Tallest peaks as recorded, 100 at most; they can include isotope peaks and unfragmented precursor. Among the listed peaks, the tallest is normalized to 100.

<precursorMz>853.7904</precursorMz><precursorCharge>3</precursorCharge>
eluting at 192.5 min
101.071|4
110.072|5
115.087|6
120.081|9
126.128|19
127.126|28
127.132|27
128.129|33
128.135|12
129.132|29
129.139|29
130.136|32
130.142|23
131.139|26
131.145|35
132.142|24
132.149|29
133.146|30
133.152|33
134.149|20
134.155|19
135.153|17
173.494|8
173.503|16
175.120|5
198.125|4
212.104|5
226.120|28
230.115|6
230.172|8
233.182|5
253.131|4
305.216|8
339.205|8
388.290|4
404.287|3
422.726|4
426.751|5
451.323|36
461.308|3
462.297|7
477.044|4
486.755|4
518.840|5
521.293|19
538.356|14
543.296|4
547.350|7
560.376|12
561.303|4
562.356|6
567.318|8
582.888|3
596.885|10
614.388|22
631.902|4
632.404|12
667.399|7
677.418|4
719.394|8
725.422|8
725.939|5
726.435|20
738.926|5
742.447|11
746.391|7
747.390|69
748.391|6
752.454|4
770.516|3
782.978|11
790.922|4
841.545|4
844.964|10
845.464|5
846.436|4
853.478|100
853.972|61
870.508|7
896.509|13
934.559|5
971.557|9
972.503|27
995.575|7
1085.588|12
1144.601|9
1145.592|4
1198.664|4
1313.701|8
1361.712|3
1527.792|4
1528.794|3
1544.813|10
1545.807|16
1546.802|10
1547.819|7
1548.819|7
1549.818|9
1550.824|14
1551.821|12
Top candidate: (+304.21)-SEPEPQILDFQTQQYK(+304.21) (very high)
Monoisotopic mass: 2558.3514 Da
Precursor mass error: -0.8 ppm
Share of listed intensity explained: 56%
Order not fixed by the main ion series: S1-E2, P3-E4, P5-Q6, F10-Q11
Marked peaks: 101.071 is imm. Q, 120.081 is imm. F, 126.128 is tag reporter, 127.126 is tag reporter, 127.132 is tag reporter, 128.129 is tag reporter, 128.135 is tag reporter, 129.132 is tag reporter, 129.139 is tag reporter, 130.136 is tag reporter, 130.142 is tag reporter, 131.139 is tag reporter, 131.145 is tag reporter, 132.142 is tag reporter, 132.149 is tag reporter, 133.146 is tag reporter, 133.152 is tag reporter, 134.149 is tag reporter, 134.155 is tag reporter, 135.153 is tag reporter, 305.216 is intact tag, 339.205 is internal PQI, 451.323 is y1, 521.293 is b2, 567.318 is internal PQILD, 614.388 is y2, 719.394 is a4, 725.422 is y3-NH3, 742.447 is y3, 747.390 is b4, 748.391 is b4 13C, 870.508 is y4, 971.557 is y5, 972.503 is b6, 1085.588 is b7, 1198.664 is b8, 1313.701 is b9, 1361.712 is y8

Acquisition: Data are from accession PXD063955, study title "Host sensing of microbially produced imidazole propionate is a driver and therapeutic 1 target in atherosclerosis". Sample: Mus musculus. The peptides come from proteins digested with trypsin. Fragmentation by HCD; spectra measured on Orbitrap Fusion.